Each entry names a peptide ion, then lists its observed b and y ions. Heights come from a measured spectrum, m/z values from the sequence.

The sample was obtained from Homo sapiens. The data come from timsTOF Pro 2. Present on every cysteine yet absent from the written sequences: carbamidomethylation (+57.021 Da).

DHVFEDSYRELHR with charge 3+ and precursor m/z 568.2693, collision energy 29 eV
253.093	33	b2
312.178	33	y2
352.162	34	b3
355.706	39	y5 2+
425.262	27	y3
480.754	77	y7 2+
499.230	23	b4
538.268	49	y8 2+
602.789	60	y9 2+
628.273	25	b5
676.323	79	y10 2+
725.857	100	y11 2+
743.299	4	b6
764.844	27	b12 2+

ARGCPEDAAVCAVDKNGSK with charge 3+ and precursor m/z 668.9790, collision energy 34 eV
429.182	100	b8 2+
445.198	46	b4
514.235	43	b10 2+
648.331	43	y6
747.400	54	y7
786.320	38	b7
800.864	80	b15 2+
818.437	22	y8
857.357	54	b8
928.394	71	b9
978.467	54	y9
1027.463	40	b10
1077.536	39	y10

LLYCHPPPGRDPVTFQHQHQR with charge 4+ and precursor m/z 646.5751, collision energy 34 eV
303.178	69	y2
353.181	87	y5 2+
440.236	84	y3
541.268	37	y8 2+
550.269	35	b4
568.295	53	y4
590.802	69	y9 2+
639.329	27	y10 2+
687.328	47	b5
696.842	66	y11 2+
705.354	30	y5
784.381	100	b6
802.406	52	b14 2+
851.930	83	y14 2+
875.940	71	b15 2+
881.434	18	b7
900.456	91	y15 2+
939.970	68	b16 2+
948.982	67	y16 2+
980.481	43	y7
1008.499	73	b17 2+
1017.512	98	y17 2+
1081.529	43	y8
1306.636	7	b11
1603.805	7	b14

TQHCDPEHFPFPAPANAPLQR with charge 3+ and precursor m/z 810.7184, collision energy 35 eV
433.746	68	y8 2+
513.314	46	y4
517.791	78	y10 2+
527.203	53	b4
576.730	85	b9 2+
639.851	91	y12 2+
642.230	44	b5
713.385	100	y13 2+
866.484	66	y8
894.963	99	y16 2+
1005.384	47	b8
1064.489	23	b19 2+
1152.453	30	b9
1278.695	28	y12

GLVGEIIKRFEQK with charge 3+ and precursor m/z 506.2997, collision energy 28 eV
275.171	21	y2
354.195	24	y5 2+
404.214	30	y3
456.245	24	b5
474.785	18	y7 2+
531.327	18	y8 2+
551.282	16	y4
569.329	19	b6
595.848	24	y9 2+
624.359	100	y10 2+
673.893	66	y11 2+
707.383	16	y5
835.478	11	y6
948.562	11	y7
1061.647	19	y8
1242.720	2	b11

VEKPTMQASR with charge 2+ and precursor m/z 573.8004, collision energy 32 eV
229.118	21	b2
262.151	28	y2
461.247	52	y4
592.287	18	y5
686.354	12	b6
693.335	12	y6
790.388	100	y7
918.483	9	y8
972.482	22	b9

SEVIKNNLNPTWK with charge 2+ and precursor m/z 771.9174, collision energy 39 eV
316.150	64	b3
333.192	50	y2
429.234	100	b4
434.240	57	y3
531.293	69	y4
557.329	6	b5
645.336	48	y5
671.372	39	b6
758.420	21	y6
785.415	22	b7
872.462	50	y7
986.505	48	y8
1012.542	45	b9
1114.600	60	y9
1210.643	6	b11
1227.684	52	y10
1326.753	29	y11
1396.722	33	b12